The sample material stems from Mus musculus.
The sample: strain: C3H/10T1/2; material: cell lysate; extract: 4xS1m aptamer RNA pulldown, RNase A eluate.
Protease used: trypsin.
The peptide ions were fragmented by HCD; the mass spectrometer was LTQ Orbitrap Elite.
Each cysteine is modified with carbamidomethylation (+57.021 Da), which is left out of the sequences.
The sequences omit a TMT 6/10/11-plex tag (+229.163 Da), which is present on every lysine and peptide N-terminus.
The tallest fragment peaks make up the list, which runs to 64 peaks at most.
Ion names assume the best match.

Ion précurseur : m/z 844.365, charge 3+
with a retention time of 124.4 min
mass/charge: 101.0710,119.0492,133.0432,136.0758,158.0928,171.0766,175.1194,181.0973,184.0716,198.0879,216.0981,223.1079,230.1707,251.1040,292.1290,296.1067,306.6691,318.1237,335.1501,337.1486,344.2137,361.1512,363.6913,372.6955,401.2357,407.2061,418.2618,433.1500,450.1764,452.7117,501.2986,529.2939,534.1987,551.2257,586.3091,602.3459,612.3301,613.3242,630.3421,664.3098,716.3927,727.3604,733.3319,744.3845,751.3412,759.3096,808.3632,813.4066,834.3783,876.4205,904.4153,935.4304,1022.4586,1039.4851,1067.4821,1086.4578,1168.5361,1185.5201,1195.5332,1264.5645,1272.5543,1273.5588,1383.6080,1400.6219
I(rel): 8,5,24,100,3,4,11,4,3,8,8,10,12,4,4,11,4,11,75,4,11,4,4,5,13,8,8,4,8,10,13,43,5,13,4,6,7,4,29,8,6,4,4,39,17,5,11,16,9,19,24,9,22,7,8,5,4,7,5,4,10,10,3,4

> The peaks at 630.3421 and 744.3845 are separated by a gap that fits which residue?
The distance between the peaks is 114.0424, which fits the residue mass of asparagine (N), 114.0429.

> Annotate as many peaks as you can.
y1 = 175.1194, y2 = 335.1501, y3 = 450.1764, y4 = 551.2257, y5 = 664.3098, y6 = 751.3412, y9 = 1086.4578, b1 = 344.2137, b2 = 401.2357, b3 = 529.2939, b4 = 630.3421, b5 = 744.3845, b6 = 904.4153, b7 = 1067.4821, b8 = 1195.5332, y1-NH3 = 158.0928, y2-NH3 = 318.1237, y3-NH3 = 433.1500, y4-NH3 = 534.1987, y6-H2O = 733.3319, y7-CH4SO = 834.3783, y8-CH4SO = 935.4304, y9-CH4SO = 1022.4586, y10-CH4SO = 1185.5201, y11-CH4SO = 1272.5543, y12-CH4SO = 1400.6219, b4-H2O = 612.3301, b5-NH3 = 727.3604, b9-H2O = 1264.5645, a3 = 501.2986, a4 = 602.3459, a5 = 716.3927, a6 = 876.4205, a7 = 1039.4851, internal TN-H2O = 198.0879, internal TN = 216.0981, internal SY-CO = 223.1079, internal SY = 251.1040, internal YQ = 292.1290, imm. Q = 101.0710, imm. C(cam) = 133.0432, imm. Y = 136.0758, tag ion = 230.1707, y11-CH4SO isotope = 1273.5588

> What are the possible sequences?
#1 NGQTNCYQSYSTM[Oxidation]SITDCR (prob. 99%)